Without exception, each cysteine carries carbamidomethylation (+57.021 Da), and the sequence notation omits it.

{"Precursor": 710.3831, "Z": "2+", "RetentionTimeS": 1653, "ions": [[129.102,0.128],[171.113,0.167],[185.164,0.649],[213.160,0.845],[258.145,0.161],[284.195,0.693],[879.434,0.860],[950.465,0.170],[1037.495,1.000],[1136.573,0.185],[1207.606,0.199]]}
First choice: LVAVSAPTNSAYAR - 0.90
Elemental formula: C62H102N18O20
Theoretical neutral mass: 1418.7518 Da
Mass error: -0.1 ppm
Matched intensity: 97%
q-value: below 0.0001
Species: Caulobacter vibrioides
Order not fixed by the main ion series: L1-V2, P7-R14
Peaks accounted for: {"1037.50": "y10", "879.43": "y8", "213.16": "b2", "284.20": "b3", "185.16": "a2", "1207.61": "y12", "1136.57": "y11", "950.47": "y9", "171.11": "int VA", "258.15": "int AVS"}

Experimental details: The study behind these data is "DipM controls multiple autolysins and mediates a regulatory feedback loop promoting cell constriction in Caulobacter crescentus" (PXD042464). Sample source (organism): Caulobacter vibrioides. Experimental condition: strain: NA1000 derivative; material: cells; extract: anti-FLAG co-immunoprecipitation after formaldehyde crosslinking. Digest: trypsin. Precursors were fragmented using HCD; instrument: Q Exactive Plus.